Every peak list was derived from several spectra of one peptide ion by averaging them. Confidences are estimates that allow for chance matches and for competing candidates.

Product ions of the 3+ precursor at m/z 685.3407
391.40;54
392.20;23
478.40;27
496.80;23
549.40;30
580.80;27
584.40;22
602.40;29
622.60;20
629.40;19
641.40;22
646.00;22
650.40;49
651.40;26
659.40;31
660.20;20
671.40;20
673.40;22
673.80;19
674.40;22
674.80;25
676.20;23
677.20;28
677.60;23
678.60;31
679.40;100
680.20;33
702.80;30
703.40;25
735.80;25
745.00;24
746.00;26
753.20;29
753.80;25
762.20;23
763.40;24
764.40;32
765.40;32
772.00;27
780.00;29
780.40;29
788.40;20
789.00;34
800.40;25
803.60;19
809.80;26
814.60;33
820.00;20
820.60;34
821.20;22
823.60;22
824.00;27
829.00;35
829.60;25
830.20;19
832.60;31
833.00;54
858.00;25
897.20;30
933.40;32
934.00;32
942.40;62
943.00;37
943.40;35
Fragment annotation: 391.40: y3 +FPK, 478.40: y4 +S, 549.40: y5 +A, 650.40: y6 +T, 763.40: y7 +L, 496.80: y9(2+) +TQ, 678.60: y12(2+) +AYE, 800.40: y14(2+) +ED, 829.00: y15(2+) +G, 942.40: y17(2+) +NL, 584.40: b6, 933.40: b9 +DAY, 702.80: b13(2+), 789.00: b15(2+) +TA, 832.60: b16(2+) +S, 897.20: b17-18(2+), 679.40: precursor-18(3+), 651.40: y6 M+1
Sequence: AVNLGEDAYETQLTASFPK
Est. probability: 0.99
Modified residues: none
Calculated monoisotopic mass: 2053.0004 Da
Cleavages seen: 12 of 18

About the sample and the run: Taxonomy: Danio rerio. Fragmentation technique: CID. Fragment tolerance: 0.5 m/z.